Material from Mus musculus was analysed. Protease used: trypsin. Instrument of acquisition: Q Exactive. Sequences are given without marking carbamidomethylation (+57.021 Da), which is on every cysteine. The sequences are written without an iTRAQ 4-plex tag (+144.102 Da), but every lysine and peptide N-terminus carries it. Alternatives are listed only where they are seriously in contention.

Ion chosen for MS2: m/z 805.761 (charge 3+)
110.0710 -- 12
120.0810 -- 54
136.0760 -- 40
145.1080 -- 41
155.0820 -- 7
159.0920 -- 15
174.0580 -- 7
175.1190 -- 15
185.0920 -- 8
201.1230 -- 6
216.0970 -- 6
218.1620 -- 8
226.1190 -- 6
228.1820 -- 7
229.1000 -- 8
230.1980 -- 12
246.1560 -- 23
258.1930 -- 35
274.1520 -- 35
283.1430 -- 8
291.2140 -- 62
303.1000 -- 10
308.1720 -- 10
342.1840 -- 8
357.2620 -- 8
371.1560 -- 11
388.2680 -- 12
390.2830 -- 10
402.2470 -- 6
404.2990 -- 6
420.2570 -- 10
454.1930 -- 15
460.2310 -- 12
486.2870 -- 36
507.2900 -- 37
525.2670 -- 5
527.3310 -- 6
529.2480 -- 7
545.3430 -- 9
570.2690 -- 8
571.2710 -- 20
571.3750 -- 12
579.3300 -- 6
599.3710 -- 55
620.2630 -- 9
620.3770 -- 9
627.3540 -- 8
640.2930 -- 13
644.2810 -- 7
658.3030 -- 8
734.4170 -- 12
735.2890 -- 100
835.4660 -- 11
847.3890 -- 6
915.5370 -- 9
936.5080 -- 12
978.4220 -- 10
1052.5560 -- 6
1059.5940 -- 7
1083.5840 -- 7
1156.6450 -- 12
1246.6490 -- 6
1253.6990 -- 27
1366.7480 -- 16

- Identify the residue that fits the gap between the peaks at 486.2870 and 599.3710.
  The match is leucine or isoleucine (L/I): gap 113.0840, residue mass 113.0841.

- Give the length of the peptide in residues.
  Its length is 19 residues.

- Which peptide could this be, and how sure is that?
  LPMIPGTDTVYFTTNISEK
Chance of being right: 99%
Next best: nothing close

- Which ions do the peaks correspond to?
  y(1)+ 291.2140, b(4)+ 599.3710, F immonium 120.0810, intact tag 145.1080, Y immonium 136.0760, y(3)+ 507.2900, b(3)+ 486.2870, b(1)+ 258.1930, int PGTDTV 571.2710, y(5)+ 734.4170, a(4)+ 571.3750, a(1)+ 230.1980, y(7)+ 936.5080, y(6)+ 835.4660, int PGTD 371.1560, y(2)+ 420.2570, y(4)+ 620.3770, int PMI 342.1840, y(8)+ 1083.5840, b(9)-H2O+ 1052.5560, y(2)-H2O+ 402.2470, y(9)+ 1246.6490

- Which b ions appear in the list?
  b1, b3 and b4.

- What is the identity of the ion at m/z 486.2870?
  The peak at m/z 486.2870 comes from b(3)+, that is, the first 3 residues (LPM), charge 1+.

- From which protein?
  Fibrous sheath-interacting protein 2 (Fsip2, A2ARZ3), residues 57 to 75.